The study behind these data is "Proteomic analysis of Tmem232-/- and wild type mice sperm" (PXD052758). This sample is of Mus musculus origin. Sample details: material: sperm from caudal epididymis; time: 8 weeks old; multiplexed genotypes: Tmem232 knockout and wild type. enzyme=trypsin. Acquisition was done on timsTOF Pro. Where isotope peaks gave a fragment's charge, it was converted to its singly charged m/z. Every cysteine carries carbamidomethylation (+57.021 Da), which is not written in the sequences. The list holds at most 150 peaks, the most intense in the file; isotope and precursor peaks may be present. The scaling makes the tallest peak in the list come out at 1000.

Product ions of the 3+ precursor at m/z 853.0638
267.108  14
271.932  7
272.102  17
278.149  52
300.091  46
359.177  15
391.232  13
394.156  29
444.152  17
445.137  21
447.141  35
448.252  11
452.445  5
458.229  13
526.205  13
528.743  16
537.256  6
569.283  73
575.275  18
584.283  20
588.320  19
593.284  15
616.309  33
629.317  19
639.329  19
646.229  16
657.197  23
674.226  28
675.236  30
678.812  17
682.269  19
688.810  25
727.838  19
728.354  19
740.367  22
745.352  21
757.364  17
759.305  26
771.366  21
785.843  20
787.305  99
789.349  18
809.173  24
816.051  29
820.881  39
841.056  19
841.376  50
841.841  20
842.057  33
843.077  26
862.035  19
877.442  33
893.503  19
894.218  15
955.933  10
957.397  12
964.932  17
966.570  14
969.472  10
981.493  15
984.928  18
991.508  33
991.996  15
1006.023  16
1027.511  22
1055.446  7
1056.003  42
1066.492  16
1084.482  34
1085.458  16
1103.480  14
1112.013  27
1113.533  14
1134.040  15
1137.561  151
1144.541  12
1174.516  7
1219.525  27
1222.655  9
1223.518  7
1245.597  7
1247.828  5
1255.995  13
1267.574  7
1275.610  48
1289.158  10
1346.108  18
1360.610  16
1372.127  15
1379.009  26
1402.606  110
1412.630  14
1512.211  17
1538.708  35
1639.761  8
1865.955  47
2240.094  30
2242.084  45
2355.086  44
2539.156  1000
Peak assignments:
mz,ion
278.149,y2 +MK
391.232,y3 +L
448.252,y4 +G
969.472,y8
1137.561,y10 +PA
569.283,y10++
1538.708,y13 +TYH
1639.761,y14 +T
1865.955,y16 +IL
1056.003,y18++ +MN
2240.094,y19 +E
2355.086,y20 +D
447.141,b3 +W[Oxidation]DE
1055.446,b17++
981.493,y17-H2O++
1112.013,y19-NH3++
300.091,b2-H2O
674.226,b5-H2O
787.305,b6-H2O
1103.480,b9-NH3
1402.606,b11-H2O
785.843,b13-H2O++
964.932,b16-H2O++
Peptide call: W[Oxidation]DEMNILTTYHPADKDYGLMK [tentative, 55%]; or WDEM[Oxidation]NILTTYHPADKDYGLMK [tentative, 45%]
The doubt is over which residue is modified.